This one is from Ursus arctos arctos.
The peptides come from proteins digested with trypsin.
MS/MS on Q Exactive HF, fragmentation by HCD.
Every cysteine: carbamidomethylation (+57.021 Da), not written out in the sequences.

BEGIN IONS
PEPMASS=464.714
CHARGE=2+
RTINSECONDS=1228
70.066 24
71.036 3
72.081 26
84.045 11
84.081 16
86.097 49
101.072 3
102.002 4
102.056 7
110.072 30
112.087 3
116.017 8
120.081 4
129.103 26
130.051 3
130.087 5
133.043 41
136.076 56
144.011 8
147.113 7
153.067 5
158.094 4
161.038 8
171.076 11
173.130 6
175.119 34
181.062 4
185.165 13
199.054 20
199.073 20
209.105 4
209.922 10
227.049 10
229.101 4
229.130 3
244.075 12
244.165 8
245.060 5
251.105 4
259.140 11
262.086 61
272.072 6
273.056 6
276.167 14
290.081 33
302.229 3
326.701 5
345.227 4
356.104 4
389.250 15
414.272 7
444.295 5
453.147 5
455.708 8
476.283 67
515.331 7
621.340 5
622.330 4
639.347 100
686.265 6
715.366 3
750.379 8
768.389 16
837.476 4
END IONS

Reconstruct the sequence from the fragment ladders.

A precursor at m/z 464.714 with charge 2+ means a neutral mass of 927.413 Da.

Stepping through the y ions from the C-terminus, beginning from water plus a proton (19.018):
y1 175.119: +156.101 = R
y2 276.167: +101.048 = T
y3 389.250: +113.083 = L/I
y4 476.283: +87.033 = S
y5 639.347: +163.064 = Y
y6 768.389: +129.042 = E
The whole peptide (MH+) lies 160.03 above the last y ion, matching C(+57.02)

From the N-terminus, the b series, with one proton (1.007) as its origin:
b2 290.081: +289.074 = tentatively C(+57.02) + E, order unknown
b3 453.147: +163.066 = Y

Calculated mass 927.412 Da; matched peptide CEYSLTR. The ladders do not distinguish L from I.

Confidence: 0.99
Fragment annotation: immonium E-H2O at 84.05, immonium L/I at 86.10, immonium E at 102.06, immonium R-NH3 at 112.09, a1 at 133.04, immonium Y at 136.08, y1-NH3 at 158.09, y1 at 175.12, internal YS at 251.11, y2-NH3 at 259.14, a2 at 262.09, b2-H2O at 272.07, y2 at 276.17, b2 at 290.08, y3 at 389.25, b3 at 453.15, precursor-H2O++ at 455.71, y4 at 476.28, y5-H2O at 621.34, y5 at 639.35, y6-H2O at 750.38, y6 at 768.39